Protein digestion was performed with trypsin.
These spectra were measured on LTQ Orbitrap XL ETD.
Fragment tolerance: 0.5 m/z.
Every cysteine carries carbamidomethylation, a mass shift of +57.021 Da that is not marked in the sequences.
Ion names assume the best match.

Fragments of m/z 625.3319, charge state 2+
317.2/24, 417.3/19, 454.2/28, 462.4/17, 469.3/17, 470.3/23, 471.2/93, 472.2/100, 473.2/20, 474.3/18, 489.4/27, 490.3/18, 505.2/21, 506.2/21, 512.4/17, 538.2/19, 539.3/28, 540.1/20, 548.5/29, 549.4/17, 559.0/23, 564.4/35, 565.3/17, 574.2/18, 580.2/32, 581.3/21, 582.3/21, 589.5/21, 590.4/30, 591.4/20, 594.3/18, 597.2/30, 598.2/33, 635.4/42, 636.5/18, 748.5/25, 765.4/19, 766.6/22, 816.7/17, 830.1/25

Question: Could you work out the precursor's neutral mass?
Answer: M = (m/z − 1.00728) × 2 = 1248.649 Da.

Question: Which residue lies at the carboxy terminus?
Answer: Lysine (K)

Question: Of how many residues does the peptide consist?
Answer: The peptide has 11 residues.

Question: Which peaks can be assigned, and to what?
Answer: y6+ at 635.4, y5+ at 564.4, y7+ at 748.5, y4+ at 417.3, y6+ isotope at 636.5, y5+ isotope at 565.3

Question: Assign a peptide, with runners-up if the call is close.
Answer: [-17.0265]-QKDFLAFQAAK
Estimated probability: 99%